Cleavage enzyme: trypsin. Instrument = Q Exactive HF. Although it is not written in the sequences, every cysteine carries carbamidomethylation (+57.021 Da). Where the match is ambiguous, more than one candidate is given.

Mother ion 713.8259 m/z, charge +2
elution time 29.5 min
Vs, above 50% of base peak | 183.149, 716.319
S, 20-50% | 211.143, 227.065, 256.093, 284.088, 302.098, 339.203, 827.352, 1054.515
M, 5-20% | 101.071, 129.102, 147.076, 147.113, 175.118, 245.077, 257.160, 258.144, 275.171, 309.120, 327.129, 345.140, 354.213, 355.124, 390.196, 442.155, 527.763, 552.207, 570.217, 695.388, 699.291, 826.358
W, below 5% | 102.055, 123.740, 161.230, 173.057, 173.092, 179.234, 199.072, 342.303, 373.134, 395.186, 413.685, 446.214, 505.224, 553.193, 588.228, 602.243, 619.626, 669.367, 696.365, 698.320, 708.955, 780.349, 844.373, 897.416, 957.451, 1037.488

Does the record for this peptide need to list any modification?
No modifications to list.

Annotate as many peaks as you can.
147.113 -> y1 +K; 275.171 -> y2 +Q; 390.196 -> y3 +D; 505.224 -> y4 +D; 716.319 -> y6 +PN; 844.373 -> y7 +Q; 957.451 -> y8 +I; 1054.515 -> y9 +P; 527.763 -> y9^2; 245.077 -> b2 +ED; 302.098 -> b3 +G; 373.134 -> b4 +A; 129.102 -> y1-18; 257.160 -> y2-18; 258.144 -> y2-17; 602.243 -> y5-17; 699.291 -> y6-17; 826.358 -> y7-18; 827.352 -> y7-17; 413.685 -> y7-18^2; 1037.488 -> y9-17; 227.065 -> b2-18; 284.088 -> b3-18; 355.124 -> b4-18; 102.055 -> a1; 345.140 -> a4; 173.057 -> internal DG; 183.149 -> internal PI-28; 211.143 -> internal PI; 327.129 -> internal PND; 339.203 -> internal PIQ; 442.155 -> internal PNDD; 570.217 -> internal PNDDQ; 101.071 -> Imm-Q

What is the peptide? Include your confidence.
EDGAPIQPNDDQK 99%

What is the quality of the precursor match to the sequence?
Against the calculated m/z of 713.8259, the error is 0.0 ppm.

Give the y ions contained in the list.
y1, y2, y3, y4, y6, y7, y8 and y9.

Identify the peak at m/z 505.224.
The identity of the m/z 505.224 peak is y4: the last 4 residues (DDQK), charge 1+.